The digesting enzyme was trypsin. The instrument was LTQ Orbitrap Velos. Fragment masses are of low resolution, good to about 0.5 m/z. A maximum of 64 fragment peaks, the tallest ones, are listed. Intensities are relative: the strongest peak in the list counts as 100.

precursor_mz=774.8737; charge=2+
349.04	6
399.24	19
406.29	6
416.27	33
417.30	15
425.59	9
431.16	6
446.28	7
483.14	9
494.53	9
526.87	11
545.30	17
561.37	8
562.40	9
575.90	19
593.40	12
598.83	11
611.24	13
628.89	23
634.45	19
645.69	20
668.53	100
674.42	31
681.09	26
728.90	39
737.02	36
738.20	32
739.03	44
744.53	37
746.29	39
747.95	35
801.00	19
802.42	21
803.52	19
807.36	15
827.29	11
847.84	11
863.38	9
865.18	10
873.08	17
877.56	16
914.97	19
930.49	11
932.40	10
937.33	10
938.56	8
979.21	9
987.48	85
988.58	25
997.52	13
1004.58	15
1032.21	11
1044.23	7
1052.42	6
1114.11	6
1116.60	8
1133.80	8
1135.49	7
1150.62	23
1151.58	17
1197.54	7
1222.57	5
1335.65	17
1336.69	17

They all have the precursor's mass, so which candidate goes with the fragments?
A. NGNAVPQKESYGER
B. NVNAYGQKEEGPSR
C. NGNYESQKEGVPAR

The answer is B. Number of matched b and y ions: 3 for A, 16 for B and 0 for C.

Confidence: 0.99
Identified fragments:
399.24	b4
416.27	y4
545.30	y5 or b5-NH3
562.40	b5
575.90	y10 2+
611.24	y11 2+
668.53	y12 2+
674.42	y6
802.42	y7
930.49	y8
987.48	y9
988.58	y9 isotope
1004.58	b9
1116.60	b10-NH3
1150.62	y10
1151.58	y10 isotope
1335.65	y12
1336.69	y12 isotope